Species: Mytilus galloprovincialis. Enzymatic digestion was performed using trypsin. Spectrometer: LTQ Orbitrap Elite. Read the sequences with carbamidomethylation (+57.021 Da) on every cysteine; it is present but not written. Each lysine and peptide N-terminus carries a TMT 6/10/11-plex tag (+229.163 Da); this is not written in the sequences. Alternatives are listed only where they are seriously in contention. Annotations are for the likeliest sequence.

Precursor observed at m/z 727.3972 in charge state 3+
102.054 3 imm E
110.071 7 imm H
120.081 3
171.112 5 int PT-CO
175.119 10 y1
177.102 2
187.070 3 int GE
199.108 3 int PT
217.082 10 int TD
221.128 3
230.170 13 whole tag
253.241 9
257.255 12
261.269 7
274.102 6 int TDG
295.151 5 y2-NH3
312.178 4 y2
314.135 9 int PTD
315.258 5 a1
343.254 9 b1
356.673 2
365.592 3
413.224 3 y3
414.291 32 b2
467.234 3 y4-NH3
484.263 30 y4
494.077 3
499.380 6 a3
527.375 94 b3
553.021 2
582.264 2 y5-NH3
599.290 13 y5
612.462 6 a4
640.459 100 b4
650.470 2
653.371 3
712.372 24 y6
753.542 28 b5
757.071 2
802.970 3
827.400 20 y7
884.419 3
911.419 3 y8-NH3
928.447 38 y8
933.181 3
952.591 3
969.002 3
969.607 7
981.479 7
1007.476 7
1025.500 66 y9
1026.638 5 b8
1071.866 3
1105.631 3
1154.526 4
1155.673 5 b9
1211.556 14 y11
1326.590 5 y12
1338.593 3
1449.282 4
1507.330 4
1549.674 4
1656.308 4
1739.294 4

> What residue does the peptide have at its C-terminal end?
Residue: arginine (R).

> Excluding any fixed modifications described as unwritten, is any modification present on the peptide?
Modifications to report: none.

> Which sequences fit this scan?
1. IAIIITDGEPTDIDATHR 0.99